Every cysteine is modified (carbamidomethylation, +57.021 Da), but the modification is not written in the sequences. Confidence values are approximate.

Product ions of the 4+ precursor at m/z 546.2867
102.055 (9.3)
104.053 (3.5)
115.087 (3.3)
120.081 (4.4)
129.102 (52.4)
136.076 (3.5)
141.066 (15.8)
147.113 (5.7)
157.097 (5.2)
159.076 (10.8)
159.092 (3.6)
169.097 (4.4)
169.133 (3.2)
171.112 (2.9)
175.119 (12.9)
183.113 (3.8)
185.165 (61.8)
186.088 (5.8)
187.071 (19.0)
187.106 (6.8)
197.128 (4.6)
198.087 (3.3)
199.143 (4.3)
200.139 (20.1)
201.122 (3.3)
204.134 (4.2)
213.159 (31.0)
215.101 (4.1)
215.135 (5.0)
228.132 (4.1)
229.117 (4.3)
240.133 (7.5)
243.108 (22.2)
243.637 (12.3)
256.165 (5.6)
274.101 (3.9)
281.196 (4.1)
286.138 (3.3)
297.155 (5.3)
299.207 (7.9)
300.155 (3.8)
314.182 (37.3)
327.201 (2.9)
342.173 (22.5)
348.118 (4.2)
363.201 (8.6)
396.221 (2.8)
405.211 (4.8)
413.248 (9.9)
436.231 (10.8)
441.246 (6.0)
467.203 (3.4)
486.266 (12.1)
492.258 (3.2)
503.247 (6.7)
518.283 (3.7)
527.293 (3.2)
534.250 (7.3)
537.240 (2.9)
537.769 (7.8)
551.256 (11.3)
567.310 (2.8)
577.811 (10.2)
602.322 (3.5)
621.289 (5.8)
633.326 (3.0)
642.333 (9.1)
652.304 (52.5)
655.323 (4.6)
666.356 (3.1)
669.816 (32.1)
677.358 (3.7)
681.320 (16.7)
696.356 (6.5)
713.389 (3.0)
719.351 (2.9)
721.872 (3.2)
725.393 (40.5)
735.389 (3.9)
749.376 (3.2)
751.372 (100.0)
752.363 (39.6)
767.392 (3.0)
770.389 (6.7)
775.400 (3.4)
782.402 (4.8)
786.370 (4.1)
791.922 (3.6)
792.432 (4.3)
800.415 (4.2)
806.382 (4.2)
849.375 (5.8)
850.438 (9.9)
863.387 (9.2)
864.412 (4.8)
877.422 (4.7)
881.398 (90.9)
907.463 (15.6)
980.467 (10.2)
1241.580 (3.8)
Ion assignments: 102.055 imm(E); 159.076 a2; 175.119 y1; 187.071 b2; 243.637 y4(2+); 274.101 b3; 363.201 y7(2+); 441.246 b9-H2O(2+); 486.266 y4; 518.283 y10-H2O(2+); 527.293 y10(2+); 577.811 y11(2+); 633.326 y12-H2O(2+); 642.333 y12(2+); 696.356 b7-NH3; 713.389 b7; 725.393 y7; 735.389 y14(2+); 782.402 b8-H2O; 791.922 y15(2+); 800.415 b8; 1241.580 b12-NH3
Top candidate: ADSPTKLSVETEAKPAAPVDR
Probability: 99%
Chemical formula: C93H156N26O34
Share of listed intensity explained: 17%
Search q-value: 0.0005
Source protein: Small heat shock protein (hspF, Q1MI33)
Location: 24-44
Species: Rhizobium johnstonii
Neutral mass: 2181.118 Da
Order not fixed by the main ion series: A1-D2, P4-K6, E12-K14, P15-A17, P18-D20

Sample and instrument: A ground-truth metaproteomics dataset built to benchmark statistical methods for differential protein abundance. Six microbes were grown in biological quadruplicate under one or two conditions (temperature, light, medium, or closely related strains) and their peptides were mixed at defined ratios into three background matrices (mouse feces, sterile corn root, gnotobiotic mouse feces), giving 13 mixes of different complexity in quadruplicate; pure cultures were also measured. Proteolysis: trypsin. Fragmentation was carried out by HCD, with Orbitrap Exploris 480 as the instrument.